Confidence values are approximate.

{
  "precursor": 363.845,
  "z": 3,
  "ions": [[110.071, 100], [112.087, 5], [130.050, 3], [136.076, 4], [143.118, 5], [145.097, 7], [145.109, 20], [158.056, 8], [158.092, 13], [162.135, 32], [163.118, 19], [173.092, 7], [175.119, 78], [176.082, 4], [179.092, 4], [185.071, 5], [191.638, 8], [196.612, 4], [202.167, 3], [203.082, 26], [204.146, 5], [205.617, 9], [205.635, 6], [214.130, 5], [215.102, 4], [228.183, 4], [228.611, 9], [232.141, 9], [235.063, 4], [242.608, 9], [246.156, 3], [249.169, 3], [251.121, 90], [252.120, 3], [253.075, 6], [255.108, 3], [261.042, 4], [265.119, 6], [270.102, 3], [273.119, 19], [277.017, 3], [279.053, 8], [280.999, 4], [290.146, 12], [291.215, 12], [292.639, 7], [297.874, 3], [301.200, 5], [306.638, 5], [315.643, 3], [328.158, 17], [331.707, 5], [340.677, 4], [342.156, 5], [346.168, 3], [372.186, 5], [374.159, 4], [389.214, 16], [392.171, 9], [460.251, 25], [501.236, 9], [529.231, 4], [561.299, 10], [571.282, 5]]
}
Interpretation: [+144.1021]-SC[+57.0215]HTAVDR (confident, 99%)
Modified residues: an iTRAQ 4-plex tag on the N-terminus and carbamidomethylation on C2 | Monoisotopic mass: 1088.5155 Da | Matched intensity: 52% | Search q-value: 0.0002 | Neutral mass: 1088.513 Da
Interpreted peaks:
m/z 110.07: imm. H
m/z 112.09: imm. R-NH3
m/z 145.10: internal TA-CO
m/z 145.11: cleaved tag
m/z 158.09: y1-NH3+
m/z 173.09: internal TA
m/z 175.12: y1+
m/z 204.15: a1+
m/z 215.10: internal VD
m/z 232.14: b1+
m/z 265.12: b3++
m/z 273.12: y2-NH3+
m/z 290.15: y2+
m/z 306.64: b4-H2O++
m/z 315.64: b4++
m/z 340.68: y6-H2O++
m/z 342.16: b5-H2O++
m/z 372.19: y3-NH3+
m/z 374.16: b2-H2O+
m/z 389.21: y3+
m/z 392.17: b2+
m/z 460.25: y4+
m/z 501.24: a3+
m/z 529.23: b3+
m/z 561.30: y5+

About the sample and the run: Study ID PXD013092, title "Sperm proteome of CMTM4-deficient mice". Sample from Mus musculus. Conditions of this sample: material: sperm; itraq mix: Cmtm4 knockout and wild type. The protease used was trypsin. Acquisition was done on Q Exactive.